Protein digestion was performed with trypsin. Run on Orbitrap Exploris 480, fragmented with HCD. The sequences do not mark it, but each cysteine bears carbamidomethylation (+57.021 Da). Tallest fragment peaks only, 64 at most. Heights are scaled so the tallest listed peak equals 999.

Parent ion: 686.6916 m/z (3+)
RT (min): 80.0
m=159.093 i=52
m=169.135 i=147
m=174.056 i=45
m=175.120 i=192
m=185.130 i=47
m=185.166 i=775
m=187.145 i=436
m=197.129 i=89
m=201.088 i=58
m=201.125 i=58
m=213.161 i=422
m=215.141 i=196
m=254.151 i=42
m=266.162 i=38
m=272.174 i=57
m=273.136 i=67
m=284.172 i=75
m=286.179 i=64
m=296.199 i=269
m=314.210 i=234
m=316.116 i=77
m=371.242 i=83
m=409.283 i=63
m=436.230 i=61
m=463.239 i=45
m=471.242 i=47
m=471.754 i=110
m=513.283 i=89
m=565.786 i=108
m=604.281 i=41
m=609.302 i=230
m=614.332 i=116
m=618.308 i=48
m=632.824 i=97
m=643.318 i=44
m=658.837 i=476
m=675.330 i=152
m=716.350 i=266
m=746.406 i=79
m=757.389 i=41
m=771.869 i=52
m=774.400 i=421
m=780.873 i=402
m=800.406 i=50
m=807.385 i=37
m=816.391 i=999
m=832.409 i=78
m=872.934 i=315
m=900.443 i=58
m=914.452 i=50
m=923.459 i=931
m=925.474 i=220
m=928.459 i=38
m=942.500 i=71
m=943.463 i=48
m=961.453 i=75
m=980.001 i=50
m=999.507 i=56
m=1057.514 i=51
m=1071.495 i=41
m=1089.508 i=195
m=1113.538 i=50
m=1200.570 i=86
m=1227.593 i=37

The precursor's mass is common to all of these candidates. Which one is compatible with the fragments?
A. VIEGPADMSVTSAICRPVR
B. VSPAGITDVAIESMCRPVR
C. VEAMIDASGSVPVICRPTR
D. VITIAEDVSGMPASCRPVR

Pick D, VITIAEDVSGMPASCRPVR.

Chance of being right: 99%
Fragment annotation:
int PV-28: 169.135
y1: 175.120
int IA: 185.130
a2: 185.166
int IT-28: 187.145
int PV: 197.129
int AE: 201.088
b2: 213.161
int IT: 215.141
int TIA: 286.179
b3-18: 296.199
b3: 314.210
int AED: 316.116
y3: 371.242
b4-18: 409.283
y8-17^2+: 463.239
y8^2+: 471.754
y10^2+: 565.786
y11^2+: 609.302
y12^2+: 658.837
y13^2+: 716.350
y6-17: 757.389
y14-18^2+: 771.869
y14^2+: 780.873
y15-18^2+: 807.385
y15^2+: 816.391
y16^2+: 872.934
y17-18^2+: 914.452
y17^2+: 923.459
y8-17: 925.474
y8: 942.500
y18^2+: 980.001
y10-17: 1113.538
y11-17: 1200.570